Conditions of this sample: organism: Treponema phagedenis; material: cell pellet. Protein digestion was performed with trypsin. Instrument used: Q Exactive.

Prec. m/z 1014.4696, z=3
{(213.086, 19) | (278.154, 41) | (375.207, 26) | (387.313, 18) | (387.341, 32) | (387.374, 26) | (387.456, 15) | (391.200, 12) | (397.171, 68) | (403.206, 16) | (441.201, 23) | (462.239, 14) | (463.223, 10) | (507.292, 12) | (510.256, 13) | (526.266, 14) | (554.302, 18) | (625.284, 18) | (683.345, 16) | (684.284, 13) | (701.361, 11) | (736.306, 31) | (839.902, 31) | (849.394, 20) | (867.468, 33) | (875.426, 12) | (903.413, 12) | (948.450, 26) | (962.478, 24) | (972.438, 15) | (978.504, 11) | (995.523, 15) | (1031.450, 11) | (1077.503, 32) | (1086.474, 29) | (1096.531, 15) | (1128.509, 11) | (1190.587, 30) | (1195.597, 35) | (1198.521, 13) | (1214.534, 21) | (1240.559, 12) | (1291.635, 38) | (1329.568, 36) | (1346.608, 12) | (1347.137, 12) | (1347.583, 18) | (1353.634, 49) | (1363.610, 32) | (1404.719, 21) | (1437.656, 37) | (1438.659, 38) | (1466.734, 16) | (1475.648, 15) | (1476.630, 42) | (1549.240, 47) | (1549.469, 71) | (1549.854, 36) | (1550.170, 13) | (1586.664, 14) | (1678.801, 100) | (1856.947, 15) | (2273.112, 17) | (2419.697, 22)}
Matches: {"ADGKATSVGDEGGFAPDLDNEQALEYIMK": 0.90}
Modified residues: none | Molecular formula: C130H201N33O49S | Theoretical neutral mass: 3040.3972 Da | Mass error: -3.3 ppm | Share of listed intensity explained: 28% | Bond coverage: 10 of 28 | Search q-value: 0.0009 | Source protein: Enolase (eno, A0AAE6M6D2) | Stretches of unproven order: A1-E11, G12-F14, P16-D17, D19-E21, A23-L24, Y26-I27, M28-K29
Annotated peaks: 278.15 -> y2, 554.30 -> y4, 683.35 -> y5, 867.47 -> y7, 995.52 -> y8, 1353.63 -> y11, 1466.73 -> y12, 1678.80 -> y14, 839.90 -> y14^2+, 875.43 -> y15^2+, 1031.45 -> b11, 1363.61 -> b15, 978.50 -> y8-17, 1240.56 -> y23-18^2+, 526.27 -> b6-18, 441.20 -> PDLD internal, 684.28 -> PDLDNE internal